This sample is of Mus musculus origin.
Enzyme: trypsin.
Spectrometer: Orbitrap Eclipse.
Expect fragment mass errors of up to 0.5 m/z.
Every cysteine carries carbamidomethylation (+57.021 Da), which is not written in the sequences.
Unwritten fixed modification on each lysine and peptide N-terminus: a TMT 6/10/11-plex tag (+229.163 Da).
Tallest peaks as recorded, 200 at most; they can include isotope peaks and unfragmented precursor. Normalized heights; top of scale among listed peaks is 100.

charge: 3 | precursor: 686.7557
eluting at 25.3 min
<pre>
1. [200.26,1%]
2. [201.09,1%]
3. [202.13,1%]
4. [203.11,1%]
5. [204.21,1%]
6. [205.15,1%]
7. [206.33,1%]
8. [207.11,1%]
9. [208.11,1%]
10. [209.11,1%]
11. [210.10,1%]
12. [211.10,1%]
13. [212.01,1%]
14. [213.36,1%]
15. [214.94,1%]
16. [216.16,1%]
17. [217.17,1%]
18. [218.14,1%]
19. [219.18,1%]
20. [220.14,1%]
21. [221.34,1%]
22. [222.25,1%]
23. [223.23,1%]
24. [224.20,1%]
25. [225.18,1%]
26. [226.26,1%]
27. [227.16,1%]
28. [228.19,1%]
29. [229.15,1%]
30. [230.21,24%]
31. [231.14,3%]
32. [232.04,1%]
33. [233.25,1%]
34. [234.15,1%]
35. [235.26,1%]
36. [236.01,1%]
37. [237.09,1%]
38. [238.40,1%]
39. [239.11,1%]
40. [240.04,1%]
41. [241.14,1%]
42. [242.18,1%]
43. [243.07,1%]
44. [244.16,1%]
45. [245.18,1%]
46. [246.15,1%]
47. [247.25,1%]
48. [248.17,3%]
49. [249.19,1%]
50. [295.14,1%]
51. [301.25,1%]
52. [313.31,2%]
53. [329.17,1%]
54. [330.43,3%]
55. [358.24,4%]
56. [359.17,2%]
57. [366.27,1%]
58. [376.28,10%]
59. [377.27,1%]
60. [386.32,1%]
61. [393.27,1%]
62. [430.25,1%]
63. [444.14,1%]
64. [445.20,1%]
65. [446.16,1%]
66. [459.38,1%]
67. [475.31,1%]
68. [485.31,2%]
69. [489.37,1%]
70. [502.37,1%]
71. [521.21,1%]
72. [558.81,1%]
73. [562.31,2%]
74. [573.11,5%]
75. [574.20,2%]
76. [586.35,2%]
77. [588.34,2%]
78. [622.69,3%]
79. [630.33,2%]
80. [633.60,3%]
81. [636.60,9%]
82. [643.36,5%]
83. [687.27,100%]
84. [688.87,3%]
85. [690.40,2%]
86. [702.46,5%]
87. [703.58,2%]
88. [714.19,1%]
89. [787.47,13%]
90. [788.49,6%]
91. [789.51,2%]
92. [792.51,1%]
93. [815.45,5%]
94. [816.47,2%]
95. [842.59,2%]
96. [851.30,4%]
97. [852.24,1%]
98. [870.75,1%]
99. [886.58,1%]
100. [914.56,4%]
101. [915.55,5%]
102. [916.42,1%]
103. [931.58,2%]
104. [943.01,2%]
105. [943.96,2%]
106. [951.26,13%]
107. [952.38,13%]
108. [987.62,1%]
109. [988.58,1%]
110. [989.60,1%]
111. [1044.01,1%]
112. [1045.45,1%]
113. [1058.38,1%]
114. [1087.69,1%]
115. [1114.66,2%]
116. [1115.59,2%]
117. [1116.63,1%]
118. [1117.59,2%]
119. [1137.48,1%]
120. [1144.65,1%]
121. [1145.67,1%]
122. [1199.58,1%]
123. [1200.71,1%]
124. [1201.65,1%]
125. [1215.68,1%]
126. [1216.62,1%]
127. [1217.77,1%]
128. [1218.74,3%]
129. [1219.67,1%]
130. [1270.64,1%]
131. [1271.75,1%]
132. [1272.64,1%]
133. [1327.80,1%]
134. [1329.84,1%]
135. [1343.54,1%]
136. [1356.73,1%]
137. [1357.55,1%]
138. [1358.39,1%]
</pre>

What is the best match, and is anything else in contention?
QSGAELVKPGASVK
Est. probability: 99%
Other contenders: none

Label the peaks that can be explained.
358.24 [b1]; 376.28 [y1]; 377.27 [y1 iso1]; 445.20 [b2]; 475.31 [y2]; 485.31 [b3-NH3]; 502.37 [b3]; 562.31 [y3]; 573.11 [y7++]; 622.69 [y8++]; 633.60 [y4]; 636.60 [b8++]; 690.40 [y5]; 702.46 [b5]; 703.58 [b5 iso1]; 787.47 [y6]; 788.49 [y6 iso1]; 792.51 [b12++]; 815.45 [b6]; 816.47 [b6 iso1]; 851.30 [y13++]; 914.56 [b7]

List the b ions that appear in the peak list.
b1, b2, b3, b5, b6, b7, b8 and b12.

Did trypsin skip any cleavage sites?
Missed cleavages: none.

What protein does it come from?
Igh protein (Igh, Q8VCX4), residues 25 to 38 (shared; other genes: 11).

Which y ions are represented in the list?
y1, y2, y3, y4, y5, y6, y7, y8 and y13.